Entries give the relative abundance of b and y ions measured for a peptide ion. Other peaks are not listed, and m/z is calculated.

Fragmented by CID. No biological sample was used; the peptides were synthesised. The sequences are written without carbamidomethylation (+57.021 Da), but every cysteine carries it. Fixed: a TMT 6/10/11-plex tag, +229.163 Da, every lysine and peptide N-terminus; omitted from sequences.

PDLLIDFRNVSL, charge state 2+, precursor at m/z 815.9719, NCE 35
735.415 : 100 y6
896.529 : 91 b6
442.250 : 24 b2
1189.694 : 20 y10
750.425 : 13 b11(2+)
668.418 : 12 b4
781.502 : 9 b5
555.334 : 7 b3
595.351 : 6 y10(2+)
1076.610 : 6 y9
600.353 : 5 b8(2+)
706.909 : 5 b10(2+)
850.442 : 4 y7
963.526 : 4 y8
657.374 : 3 b9(2+)
1043.597 : 2 b7
588.346 : 1 y5

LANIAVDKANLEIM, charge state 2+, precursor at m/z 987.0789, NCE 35
856.011 : 100 b12(2+)
912.553 : 98 b13(2+)
926.551 : 41 b7
791.490 : 34 b11(2+)
1047.607 : 29 y7
734.948 : 21 b10(2+)
528.334 : 15 b3
641.418 : 15 b4
712.456 : 15 b5
1332.740 : 13 y10
642.408 : 11 b8(2+)
811.524 : 11 b6
1162.634 : 9 y8
414.291 : 8 b2
677.927 : 8 b9(2+)
1261.702 : 7 y9
343.254 : 6 b1
1445.823 : 4 y11
1559.866 : 4 y12
1630.904 : 4 y13
1354.846 : 3 b9
723.415 : 2 y11(2+)
1283.809 : 2 b8

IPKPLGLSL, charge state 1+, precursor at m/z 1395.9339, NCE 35
1053.687 : 100 y8
797.565 : 16 b3
1177.807 : 11 b7
1264.839 : 7 b8
1007.702 : 6 b5
1064.723 : 4 b6
599.376 : 2 y6
956.634 : 2 y7

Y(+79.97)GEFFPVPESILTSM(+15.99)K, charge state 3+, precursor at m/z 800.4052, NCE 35
1149.522 : 100 b7
625.847 : 50 y9(2+)
953.401 : 44 b5
711.391 : 41 y4
610.343 : 31 y3
824.475 : 28 y5
523.311 : 22 y2
376.276 : 20 y1
723.907 : 15 y11(2+)
1250.686 : 9 y9
806.332 : 8 b4
659.264 : 4 b3
675.381 : 4 y10(2+)
937.559 : 4 y6
412.741 : 3 y5(2+)
473.200 : 3 b1
512.799 : 3 y7(2+)
1024.591 : 3 y7
1375.617 : 3 b9
935.497 : 2 y14(2+)
1575.733 : 2 b11
356.199 : 1 y4(2+)
469.283 : 1 y6(2+)
530.221 : 1 b2
577.320 : 1 y8(2+)
964.008 : 1 y15(2+)
1688.817 : 1 b12

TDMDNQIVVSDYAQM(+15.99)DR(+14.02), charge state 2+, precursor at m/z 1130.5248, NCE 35
692.312 : 100 b4
1447.694 : 89 b11
1047.498 : 63 b7
1245.635 : 63 b9
813.356 : 59 y6
1568.737 : 54 y13
1146.566 : 53 b8
934.414 : 46 b6
1015.415 : 38 y8
446.245 : 37 b2
1213.552 : 31 y10
1114.483 : 22 y9
1814.805 : 18 y15
806.355 : 12 b5
1326.636 : 12 y11
1681.794 : 9 b13
1332.667 : 8 b10
1610.757 : 8 b12
577.285 : 7 b3
928.383 : 7 y7
1454.694 : 5 y12
1683.764 : 5 y14
1809.853 : 5 b14
1929.832 : 3 y16
579.255 : 2 y4
650.293 : 2 y5
331.218 : 1 b1
907.906 : 1 y15(2+)

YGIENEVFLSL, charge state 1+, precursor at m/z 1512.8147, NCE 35
1294.688 : 100 b9
1181.604 : 82 b8
1034.536 : 61 b7
935.467 : 50 b6
1381.720 : 46 b10
692.382 : 13 b4
806.425 : 12 b5
563.339 : 6 b3
450.255 : 2 b2